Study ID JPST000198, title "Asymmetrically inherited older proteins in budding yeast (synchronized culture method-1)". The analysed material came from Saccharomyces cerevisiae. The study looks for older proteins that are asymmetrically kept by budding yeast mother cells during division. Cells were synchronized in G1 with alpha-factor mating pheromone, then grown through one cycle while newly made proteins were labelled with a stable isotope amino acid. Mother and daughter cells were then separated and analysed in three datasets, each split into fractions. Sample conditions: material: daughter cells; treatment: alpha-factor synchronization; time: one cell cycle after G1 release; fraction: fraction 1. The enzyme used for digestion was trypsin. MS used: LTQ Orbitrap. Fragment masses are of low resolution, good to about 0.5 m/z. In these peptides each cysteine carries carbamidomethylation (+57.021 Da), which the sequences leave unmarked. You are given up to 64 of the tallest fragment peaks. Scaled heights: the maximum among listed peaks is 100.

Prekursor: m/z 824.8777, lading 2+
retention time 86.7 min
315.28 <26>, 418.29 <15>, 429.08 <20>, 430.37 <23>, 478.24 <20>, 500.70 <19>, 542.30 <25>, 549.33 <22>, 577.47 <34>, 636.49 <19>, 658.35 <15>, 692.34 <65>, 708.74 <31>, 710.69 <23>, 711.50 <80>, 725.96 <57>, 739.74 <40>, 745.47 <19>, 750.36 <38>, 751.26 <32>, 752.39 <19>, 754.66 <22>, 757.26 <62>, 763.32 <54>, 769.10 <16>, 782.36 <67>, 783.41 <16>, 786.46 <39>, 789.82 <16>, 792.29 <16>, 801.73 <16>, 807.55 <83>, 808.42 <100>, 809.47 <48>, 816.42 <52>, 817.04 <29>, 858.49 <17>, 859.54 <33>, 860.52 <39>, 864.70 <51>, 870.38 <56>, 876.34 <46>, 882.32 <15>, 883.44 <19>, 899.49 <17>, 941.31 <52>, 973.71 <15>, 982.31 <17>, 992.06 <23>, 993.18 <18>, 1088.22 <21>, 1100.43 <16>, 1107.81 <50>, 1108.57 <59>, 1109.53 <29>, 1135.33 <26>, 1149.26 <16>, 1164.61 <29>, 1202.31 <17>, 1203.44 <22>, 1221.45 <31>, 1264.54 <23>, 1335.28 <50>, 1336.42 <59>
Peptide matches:
1. NAENLDELDSMLER (good)
Mods: none | Molecular formula: C66H109N19O28S | Calculated mass: 1647.7410 Da | Precursor mass error: -0.1 ppm | Intensity explained: 10% | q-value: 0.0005 | Source protein: Polyamine oxidase FMS1 (FMS1, P50264) | Protein positions: 329-342 | Observed mass: 1647.741 Da | Stretches of unproven order: N1-E3, D6-E7, D9-R14
Assignments: b3 = 315.28, b4 = 429.08, b5 = 542.30, y6 = 750.36, b7 = 786.46, b8 = 899.49, y9 = 1107.81